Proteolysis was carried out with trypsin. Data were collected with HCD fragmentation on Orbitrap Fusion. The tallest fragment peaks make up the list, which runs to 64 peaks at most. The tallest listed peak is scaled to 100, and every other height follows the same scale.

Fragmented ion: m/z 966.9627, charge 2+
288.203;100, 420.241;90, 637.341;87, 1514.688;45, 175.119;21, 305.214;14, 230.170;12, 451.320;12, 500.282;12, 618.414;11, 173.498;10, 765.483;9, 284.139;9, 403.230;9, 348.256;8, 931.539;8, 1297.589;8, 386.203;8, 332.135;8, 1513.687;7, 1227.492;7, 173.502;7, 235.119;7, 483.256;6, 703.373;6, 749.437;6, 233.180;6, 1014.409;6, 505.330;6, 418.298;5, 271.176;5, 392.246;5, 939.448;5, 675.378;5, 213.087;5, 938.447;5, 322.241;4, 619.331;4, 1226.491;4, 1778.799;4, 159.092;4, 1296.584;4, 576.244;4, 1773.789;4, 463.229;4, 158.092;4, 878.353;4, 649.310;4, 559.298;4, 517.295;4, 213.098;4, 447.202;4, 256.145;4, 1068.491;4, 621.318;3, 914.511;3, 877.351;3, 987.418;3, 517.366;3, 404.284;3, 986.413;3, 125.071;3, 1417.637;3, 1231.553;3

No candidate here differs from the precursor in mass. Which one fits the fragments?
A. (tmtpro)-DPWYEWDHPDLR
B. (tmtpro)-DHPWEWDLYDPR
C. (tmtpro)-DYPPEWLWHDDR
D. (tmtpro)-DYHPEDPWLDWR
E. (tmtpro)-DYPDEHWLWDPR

Answer: A
b and y ions matched to peaks: 11 for A, 3 for B, 3 for C, 3 for D and 3 for E.

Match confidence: 99%
Fragment ions: 175.119 y1, 288.203 y2, 403.230 y3, 500.282 y4, 637.341 y5, 938.447 y7, 1513.687 y11, 420.241 b1, 517.295 b2, 703.373 b3, 1296.584 b7, 158.092 y1-NH3, 271.176 y2-NH3, 386.203 y3-NH3, 483.256 y4-NH3, 619.331 y5-H2O, 392.246 a1, 675.378 a3, 213.087 internal PD, 235.119 internal HP, 256.145 internal PW-CO, 284.139 internal PW, 447.202 internal PWY, 463.229 internal HPDL, 576.244 internal PWYE, 877.351 internal PWYEWD, 159.092 W immonium, 305.214 whole tag, 878.353 internal PWYEWD+i, 939.448 y7+i